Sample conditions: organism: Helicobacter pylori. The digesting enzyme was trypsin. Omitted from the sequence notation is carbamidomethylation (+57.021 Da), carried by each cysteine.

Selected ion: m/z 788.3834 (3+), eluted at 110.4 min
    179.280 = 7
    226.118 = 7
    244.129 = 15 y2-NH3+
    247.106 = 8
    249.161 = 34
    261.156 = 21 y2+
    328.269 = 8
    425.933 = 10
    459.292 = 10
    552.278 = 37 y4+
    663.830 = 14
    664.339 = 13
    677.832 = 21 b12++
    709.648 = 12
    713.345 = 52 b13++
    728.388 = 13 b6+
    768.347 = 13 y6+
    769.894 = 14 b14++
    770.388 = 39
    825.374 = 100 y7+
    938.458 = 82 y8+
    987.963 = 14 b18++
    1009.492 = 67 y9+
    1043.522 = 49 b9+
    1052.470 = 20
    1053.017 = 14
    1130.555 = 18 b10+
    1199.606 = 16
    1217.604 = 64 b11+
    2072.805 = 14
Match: RHSLSFLSDSSHALGSEYQNK (confidence 99%)
Chemical formula: C101H155N31O35; Theoretical neutral mass: 2362.1302 Da; Cleavages seen: 11 of 20; Order taken from the database: R1-F6, L7-D9, S16-E17, N20-K21